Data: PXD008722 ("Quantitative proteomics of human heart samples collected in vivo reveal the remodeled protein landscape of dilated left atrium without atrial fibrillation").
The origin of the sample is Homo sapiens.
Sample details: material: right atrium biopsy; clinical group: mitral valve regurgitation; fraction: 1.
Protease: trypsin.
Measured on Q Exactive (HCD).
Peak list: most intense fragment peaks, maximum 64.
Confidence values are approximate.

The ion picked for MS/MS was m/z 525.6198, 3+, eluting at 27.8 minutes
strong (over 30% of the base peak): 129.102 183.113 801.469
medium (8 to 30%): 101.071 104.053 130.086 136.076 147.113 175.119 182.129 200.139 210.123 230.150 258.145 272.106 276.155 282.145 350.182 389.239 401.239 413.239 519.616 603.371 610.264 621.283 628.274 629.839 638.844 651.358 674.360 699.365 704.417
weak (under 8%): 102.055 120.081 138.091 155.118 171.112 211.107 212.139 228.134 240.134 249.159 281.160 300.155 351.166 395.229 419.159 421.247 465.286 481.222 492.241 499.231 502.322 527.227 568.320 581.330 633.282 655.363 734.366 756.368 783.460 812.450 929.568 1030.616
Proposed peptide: QVAS(+27.99)MTKPTTIIEK, probability 0.90
Chemical formula: C68H119N17O23S
Theoretical neutral mass: 1573.8385 Da
Matched intensity: 69%
Backbone bonds with an ion: 12 of 13
Protein match: Fatty acid-binding protein, heart (FABP3, P05413)
Residues: 32-45
Taxon: Homo sapiens
Measured neutral mass: 1573.838 Da
Residues whose order the peaks leave open: Q1-V2
Fragment ions: a1 (101.071) | imm E (102.055) | imm M (104.053) | y1-H2O (129.102) | y1-NH3 (130.086) | y1 (147.113) | int. VA (171.112) | a2 (200.139) | b2-H2O (210.123) | b2-NH3 (211.107) | int. TK-H2O (212.139) | b2 (228.134) | int. TK (230.150) | y2-H2O (258.145) | y2 (276.155) | b3-H2O (281.160) | b3-NH3 (282.145) | int. PTT (300.155) | y3 (389.239) | y7++ (401.239) | int. PTTI (413.239) | int. AS(+27.99)MT (419.159) | y8++ (465.286) | y4 (502.322) | p-H2O+++ (519.616) | b5-H2O (527.227) | y10++ (581.330) | y5 (603.371) | b6-H2O (628.274) | y11-H2O++ (629.839) | y11++ (638.844) | int. PTTIIE (655.363) | y12++ (674.360) | y6 (704.417) | b7-H2O (756.368) | y7-H2O (783.460) | y7 (801.469) | y8 (929.568) | y9 (1030.616)